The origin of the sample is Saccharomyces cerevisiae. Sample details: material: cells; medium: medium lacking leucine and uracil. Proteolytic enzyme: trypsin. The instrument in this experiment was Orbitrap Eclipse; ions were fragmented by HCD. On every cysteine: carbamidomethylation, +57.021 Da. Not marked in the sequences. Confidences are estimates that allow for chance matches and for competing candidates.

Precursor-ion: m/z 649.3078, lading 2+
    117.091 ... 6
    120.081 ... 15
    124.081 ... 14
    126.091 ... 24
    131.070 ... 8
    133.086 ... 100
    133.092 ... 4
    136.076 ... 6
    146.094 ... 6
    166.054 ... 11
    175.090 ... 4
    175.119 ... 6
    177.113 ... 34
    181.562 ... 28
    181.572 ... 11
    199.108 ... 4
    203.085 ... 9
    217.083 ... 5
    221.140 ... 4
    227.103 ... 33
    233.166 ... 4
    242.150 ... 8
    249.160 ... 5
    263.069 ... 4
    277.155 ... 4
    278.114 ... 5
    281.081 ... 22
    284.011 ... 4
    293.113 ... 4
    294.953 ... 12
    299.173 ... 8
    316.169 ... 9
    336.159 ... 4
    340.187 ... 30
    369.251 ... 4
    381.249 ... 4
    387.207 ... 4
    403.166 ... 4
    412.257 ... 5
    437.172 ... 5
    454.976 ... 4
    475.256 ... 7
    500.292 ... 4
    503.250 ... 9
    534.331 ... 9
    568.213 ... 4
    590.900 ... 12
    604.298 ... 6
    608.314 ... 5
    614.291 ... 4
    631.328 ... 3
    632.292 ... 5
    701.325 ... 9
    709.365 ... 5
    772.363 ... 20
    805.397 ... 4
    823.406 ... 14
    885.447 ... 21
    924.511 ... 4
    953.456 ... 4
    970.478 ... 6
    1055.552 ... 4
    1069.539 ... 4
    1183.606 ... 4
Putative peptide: MALLAMVMGVDM(+15.99), good
Modifications: oxidation on M12 | Chemical formula: C54H96N12O16S4 | Intensity explained: 12% | Protein match: Multifunctional protein URA2 (URA2, P07259)
Interpreted peaks: 166.054: y1+, 281.081: y2+, 437.172: y4+, 568.213: y5+, 203.085: b2+, 316.169: b3+, 500.292: b5+, 631.328: b6+, 217.083: y2-CH4SO+, 263.069: y2-H2O+, 175.090: a2+